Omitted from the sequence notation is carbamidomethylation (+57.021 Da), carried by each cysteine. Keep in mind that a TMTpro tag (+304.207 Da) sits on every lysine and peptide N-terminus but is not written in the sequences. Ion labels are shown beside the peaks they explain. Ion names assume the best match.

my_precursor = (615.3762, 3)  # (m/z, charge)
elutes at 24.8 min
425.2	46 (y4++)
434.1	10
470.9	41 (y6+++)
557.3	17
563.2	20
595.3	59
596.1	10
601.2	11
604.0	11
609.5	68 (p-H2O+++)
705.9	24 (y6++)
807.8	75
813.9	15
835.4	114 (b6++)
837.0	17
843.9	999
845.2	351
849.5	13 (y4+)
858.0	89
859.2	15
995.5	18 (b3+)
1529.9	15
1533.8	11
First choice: EKEQNKR, probability 90%
Theoretical neutral mass: 1843.1097 Da | Precursor mass error: -1.6 ppm | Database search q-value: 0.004 | Observed mass: 1843.107 Da

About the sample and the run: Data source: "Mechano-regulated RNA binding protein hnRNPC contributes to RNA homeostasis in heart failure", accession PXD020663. Derived from Homo sapiens. The digesting enzyme was trypsin. These are CID spectra acquired on Orbitrap Fusion Lumos. Expect fragment mass errors of up to 0.5 m/z.